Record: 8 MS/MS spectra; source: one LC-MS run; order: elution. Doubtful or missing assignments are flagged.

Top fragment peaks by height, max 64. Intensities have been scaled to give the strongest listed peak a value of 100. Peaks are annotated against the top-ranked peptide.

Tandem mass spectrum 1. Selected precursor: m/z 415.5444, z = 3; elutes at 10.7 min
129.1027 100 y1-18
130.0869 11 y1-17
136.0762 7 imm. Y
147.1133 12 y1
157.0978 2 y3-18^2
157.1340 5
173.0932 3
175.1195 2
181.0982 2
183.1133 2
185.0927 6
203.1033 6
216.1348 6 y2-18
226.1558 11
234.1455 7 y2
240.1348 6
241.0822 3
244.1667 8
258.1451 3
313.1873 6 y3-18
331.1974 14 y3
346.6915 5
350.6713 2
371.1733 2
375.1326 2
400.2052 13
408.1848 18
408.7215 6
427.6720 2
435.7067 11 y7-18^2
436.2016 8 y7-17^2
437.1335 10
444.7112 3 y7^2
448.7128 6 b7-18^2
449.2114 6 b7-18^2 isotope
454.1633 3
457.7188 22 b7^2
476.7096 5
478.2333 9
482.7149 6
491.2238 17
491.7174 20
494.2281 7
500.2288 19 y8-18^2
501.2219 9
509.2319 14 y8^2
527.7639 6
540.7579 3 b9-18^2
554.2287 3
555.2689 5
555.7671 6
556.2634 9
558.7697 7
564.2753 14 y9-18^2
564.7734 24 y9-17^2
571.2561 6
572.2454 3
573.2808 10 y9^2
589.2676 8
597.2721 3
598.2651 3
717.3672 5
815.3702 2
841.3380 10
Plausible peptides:
1. VKEYLKDPSK plus a calcium ion in place of two protons (+37.947 Da), site not determined | 0.90

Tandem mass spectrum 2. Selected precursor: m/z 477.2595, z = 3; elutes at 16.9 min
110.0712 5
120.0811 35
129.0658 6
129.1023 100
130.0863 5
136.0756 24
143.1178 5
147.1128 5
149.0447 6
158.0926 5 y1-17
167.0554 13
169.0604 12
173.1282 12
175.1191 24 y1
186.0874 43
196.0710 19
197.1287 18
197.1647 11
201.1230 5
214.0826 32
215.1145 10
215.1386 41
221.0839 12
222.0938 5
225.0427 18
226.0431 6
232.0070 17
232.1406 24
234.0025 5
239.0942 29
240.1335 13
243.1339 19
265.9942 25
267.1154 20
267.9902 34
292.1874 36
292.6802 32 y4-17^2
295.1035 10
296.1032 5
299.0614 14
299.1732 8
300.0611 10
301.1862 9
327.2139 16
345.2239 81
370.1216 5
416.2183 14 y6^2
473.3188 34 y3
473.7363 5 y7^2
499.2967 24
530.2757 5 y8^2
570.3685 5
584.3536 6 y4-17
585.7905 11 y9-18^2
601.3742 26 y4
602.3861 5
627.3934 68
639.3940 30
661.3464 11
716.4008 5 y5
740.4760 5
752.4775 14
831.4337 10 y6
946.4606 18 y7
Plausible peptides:
1. KLEIDDDQK[Carbamidomethyl]LR | 0.25
2. anything else | 0.75

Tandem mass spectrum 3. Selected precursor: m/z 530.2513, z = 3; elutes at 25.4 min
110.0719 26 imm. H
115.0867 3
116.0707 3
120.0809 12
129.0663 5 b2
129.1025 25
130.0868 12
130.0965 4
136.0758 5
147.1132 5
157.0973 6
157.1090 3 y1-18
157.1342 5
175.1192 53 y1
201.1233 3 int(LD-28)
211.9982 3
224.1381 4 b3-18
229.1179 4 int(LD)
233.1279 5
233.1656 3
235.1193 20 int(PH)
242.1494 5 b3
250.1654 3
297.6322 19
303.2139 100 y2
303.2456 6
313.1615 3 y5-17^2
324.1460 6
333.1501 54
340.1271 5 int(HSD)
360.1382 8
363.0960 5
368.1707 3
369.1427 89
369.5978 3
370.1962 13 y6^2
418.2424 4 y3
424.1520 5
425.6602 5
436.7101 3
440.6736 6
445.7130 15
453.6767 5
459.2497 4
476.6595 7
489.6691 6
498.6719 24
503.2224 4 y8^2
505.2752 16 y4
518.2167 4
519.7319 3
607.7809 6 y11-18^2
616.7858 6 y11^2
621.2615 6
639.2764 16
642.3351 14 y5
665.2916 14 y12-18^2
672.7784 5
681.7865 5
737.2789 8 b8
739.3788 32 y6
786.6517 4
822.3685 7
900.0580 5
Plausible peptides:
1. GALDGGLDIPHSDKR plus a calcium ion in place of two protons (+37.947 Da), site not determined | 0.90

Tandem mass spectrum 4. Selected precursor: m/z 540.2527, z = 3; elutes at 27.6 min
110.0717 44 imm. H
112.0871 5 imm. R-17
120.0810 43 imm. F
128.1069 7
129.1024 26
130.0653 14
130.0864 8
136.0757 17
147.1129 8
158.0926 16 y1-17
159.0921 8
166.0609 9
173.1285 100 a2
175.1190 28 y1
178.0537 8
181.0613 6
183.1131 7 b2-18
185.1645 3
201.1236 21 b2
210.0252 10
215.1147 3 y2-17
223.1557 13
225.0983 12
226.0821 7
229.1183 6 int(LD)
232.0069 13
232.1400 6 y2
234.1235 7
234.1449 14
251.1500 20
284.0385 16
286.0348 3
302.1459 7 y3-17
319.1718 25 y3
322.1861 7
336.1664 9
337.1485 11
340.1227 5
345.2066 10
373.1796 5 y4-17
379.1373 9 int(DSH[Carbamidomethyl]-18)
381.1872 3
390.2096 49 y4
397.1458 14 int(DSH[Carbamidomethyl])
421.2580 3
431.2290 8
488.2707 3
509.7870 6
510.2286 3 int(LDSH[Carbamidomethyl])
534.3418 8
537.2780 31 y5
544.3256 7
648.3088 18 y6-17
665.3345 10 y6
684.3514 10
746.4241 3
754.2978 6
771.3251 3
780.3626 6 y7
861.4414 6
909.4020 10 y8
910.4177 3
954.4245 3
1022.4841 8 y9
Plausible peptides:
1. SLDSH[Carbamidomethyl]IEDQFASGR | 0.40
2. SLD[Carbamidomethyl]SHIEDQFASGR | 0.30
3. anything else | 0.30

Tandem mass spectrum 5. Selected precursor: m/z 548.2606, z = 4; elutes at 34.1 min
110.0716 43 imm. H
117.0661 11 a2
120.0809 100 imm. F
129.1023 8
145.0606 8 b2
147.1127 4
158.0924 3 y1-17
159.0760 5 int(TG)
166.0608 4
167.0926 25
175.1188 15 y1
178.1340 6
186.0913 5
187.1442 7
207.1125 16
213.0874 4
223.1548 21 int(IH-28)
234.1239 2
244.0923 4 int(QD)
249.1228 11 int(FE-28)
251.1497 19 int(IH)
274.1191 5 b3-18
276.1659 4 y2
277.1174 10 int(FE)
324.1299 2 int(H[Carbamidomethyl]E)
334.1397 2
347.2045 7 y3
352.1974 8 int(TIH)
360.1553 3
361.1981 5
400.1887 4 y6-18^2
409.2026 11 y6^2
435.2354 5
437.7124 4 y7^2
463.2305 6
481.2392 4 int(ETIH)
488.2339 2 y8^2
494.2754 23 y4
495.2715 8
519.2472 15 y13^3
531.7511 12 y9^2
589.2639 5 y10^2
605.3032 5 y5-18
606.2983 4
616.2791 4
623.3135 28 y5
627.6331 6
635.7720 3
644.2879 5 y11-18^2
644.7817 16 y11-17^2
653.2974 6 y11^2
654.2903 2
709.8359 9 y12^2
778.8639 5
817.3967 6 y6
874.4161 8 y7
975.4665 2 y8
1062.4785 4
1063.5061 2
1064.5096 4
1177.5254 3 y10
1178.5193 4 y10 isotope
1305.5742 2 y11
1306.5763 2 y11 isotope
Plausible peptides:
1. GSFETIHIQDSTGH[Carbamidomethyl]EFATR | 0.90
PTMs: carbamidomethylation on H14 | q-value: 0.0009 | Residues the ladder does not order: G1-S2, F3-I6

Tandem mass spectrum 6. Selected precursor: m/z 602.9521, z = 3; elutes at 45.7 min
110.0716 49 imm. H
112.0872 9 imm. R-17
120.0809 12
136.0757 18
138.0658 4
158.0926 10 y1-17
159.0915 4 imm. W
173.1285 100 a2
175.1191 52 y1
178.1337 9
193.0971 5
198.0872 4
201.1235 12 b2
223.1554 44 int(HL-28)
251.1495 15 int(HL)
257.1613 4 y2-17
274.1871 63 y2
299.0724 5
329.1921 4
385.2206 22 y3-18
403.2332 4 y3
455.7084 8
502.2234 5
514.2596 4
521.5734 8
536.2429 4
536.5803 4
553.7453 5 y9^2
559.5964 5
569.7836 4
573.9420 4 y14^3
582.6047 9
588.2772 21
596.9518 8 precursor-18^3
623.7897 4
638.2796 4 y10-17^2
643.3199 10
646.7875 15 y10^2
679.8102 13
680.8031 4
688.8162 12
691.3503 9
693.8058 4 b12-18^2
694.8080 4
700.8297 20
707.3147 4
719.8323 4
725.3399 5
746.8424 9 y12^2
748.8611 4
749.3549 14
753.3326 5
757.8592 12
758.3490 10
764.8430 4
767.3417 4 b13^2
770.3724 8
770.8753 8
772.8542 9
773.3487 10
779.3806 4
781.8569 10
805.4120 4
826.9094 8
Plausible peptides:
1. SLNTVWAQHLSEEVR + a calcium ion in place of two protons (+37.947 Da) (site open) | 0.90

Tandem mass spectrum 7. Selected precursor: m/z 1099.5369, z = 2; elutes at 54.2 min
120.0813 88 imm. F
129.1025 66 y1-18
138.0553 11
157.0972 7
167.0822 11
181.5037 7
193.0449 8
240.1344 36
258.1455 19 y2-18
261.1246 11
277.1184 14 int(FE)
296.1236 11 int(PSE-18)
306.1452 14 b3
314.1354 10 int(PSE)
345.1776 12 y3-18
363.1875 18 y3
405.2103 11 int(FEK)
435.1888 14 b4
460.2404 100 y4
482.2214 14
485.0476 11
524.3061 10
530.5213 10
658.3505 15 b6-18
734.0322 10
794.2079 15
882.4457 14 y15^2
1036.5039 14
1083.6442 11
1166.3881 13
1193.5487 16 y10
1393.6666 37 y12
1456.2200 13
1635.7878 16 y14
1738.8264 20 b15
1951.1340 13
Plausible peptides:
1. SAFEKLESIYGSFEKPSEK and a sodium ion in place of a proton (+21.982 Da), position not fixed by the fragments | 0.40
2. anything else | 0.60

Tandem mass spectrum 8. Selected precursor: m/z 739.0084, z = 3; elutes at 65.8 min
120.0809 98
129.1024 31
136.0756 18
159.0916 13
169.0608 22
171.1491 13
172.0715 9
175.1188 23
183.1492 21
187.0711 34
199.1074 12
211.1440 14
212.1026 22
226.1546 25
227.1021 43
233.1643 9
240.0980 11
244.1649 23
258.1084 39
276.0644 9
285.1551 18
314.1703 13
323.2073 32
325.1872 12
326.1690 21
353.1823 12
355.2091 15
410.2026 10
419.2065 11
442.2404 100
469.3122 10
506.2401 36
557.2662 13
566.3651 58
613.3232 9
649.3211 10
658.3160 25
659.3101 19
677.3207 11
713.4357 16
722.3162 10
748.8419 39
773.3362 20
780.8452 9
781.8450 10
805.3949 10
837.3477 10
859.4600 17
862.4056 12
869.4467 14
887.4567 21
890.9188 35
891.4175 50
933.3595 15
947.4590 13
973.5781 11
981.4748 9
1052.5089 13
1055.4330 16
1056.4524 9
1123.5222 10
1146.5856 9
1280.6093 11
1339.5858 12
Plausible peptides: no confident match

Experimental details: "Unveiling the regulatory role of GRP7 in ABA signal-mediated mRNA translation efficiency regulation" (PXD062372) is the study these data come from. organism=Arabidopsis thaliana. Sample details: material: seedlings, 3 days old; strain: Col-0; genotype: pACTIN2::FLAG-eL18y transgenic; extract: anti-FLAG immunoprecipitate; method: in-gel digest, nanoLC-MS/MS Q Exactive. Digestion of the proteins employed trypsin. Peptide fragmentation: HCD.